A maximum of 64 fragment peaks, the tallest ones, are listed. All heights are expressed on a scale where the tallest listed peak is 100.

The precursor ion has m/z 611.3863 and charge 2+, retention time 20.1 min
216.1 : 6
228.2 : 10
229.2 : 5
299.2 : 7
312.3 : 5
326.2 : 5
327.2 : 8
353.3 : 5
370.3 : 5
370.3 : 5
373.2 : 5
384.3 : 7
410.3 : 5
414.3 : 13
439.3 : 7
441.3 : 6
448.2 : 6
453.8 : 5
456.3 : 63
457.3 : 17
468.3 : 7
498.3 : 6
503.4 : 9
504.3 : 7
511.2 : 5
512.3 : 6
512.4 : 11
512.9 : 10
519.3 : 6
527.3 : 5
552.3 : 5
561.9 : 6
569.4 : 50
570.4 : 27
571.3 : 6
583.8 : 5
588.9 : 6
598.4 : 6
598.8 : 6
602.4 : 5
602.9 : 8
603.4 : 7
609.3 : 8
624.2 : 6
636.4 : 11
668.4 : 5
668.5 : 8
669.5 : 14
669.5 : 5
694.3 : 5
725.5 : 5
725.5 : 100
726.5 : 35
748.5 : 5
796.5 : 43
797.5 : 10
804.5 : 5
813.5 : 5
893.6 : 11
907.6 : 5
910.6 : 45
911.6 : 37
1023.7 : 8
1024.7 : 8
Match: VVINAGVLPALR
Confidence in the match: 99%
Mods: none
Formula: C56H100N16O14
Calculated mass: 1220.7605 Da
Error: -2.0 ppm
Share of listed intensity explained: 57%
Backbone bonds with an ion: 8 of 11
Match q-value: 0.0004
Protein match: Importin subunit alpha (SRP1, Q02821)
Precursor neutral mass: 1220.758 Da
Termini: one end was not made by the enzyme
Residues the ladder does not order: P9-R12
Peak identities:
456.3,y4
569.4,y5 +L
668.5,y6 +V
725.5,y7 +G
796.5,y8 +A
910.6,y9 +N
1023.7,y10 +I
512.4,y10 2+
561.9,y11 2+ +V
312.3,b3 +VVI
439.3,y4-NH3
552.3,y5-NH3
893.6,y9-NH3
636.4,b7-NH3
748.5,b8-H2O
602.4,parent-H2O 2+
457.3,y4 iso1
726.5,y7 iso1
797.5,y8 iso1

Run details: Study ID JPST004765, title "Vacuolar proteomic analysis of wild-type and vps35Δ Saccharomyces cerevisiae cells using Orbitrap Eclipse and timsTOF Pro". The sample comes from Saccharomyces cerevisiae. Experimental condition: strain: BY4741; material: isolated vacuoles; genotype: wild type; time: stationary phase. The protease used was trypsin. Expect fragment mass errors of up to 0.5 m/z.